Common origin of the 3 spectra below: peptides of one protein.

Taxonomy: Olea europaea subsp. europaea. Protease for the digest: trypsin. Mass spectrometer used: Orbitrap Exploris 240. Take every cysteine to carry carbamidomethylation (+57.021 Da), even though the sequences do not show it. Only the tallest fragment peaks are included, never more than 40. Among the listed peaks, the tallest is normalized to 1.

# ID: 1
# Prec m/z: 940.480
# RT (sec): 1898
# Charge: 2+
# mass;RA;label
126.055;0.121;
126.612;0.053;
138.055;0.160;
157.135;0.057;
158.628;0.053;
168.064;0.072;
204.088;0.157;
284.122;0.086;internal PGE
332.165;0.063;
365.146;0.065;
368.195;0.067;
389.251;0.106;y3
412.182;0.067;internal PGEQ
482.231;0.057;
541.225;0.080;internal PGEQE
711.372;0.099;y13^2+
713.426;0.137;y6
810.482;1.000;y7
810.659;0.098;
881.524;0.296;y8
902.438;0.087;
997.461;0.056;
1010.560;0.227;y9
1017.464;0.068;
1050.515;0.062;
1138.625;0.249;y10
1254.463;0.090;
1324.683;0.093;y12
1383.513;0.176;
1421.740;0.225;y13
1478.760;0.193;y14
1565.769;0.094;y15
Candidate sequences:
#1 VGSASGPGEQEAPPNLTLR: 99%

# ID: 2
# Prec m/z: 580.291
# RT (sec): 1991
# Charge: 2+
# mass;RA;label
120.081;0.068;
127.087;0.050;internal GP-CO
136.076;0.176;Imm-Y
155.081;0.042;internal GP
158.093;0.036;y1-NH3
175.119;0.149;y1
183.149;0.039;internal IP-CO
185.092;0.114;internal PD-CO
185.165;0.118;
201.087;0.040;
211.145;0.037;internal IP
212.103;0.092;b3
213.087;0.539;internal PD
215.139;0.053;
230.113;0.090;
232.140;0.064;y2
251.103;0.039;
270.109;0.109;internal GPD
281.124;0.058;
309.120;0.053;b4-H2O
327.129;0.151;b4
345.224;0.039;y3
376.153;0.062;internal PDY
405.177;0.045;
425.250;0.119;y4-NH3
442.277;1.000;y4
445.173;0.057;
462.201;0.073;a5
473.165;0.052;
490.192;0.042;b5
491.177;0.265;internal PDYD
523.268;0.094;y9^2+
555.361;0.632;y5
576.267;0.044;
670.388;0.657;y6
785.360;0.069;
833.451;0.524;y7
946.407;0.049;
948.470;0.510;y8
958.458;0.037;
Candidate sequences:
#1 GGPDYDIPLGR: 99%

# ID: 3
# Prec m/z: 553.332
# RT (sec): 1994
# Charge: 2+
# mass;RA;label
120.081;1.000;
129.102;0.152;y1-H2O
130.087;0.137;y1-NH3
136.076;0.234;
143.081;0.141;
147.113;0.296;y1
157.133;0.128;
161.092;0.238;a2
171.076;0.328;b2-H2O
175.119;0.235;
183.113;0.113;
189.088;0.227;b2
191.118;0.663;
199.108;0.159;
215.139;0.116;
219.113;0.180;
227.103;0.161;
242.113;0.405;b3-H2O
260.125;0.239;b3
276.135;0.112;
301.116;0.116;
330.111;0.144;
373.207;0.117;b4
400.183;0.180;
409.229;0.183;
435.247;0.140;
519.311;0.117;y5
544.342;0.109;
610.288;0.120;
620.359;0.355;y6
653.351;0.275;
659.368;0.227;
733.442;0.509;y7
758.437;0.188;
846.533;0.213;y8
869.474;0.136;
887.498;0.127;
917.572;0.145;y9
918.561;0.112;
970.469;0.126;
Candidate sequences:
#1 TSALLTSLATK: 90%

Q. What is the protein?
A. Peroxidase (OLEA9_A080479, A0A8S0PG50).

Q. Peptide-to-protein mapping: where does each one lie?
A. VGSASGPGEQEAPPNLTLR (110-128), GGPDYDIPLGR (168-178), TSALLTSLATK (201-211).

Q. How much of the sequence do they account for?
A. The peptides cover 41 of the 371 residues, i.e. 11%.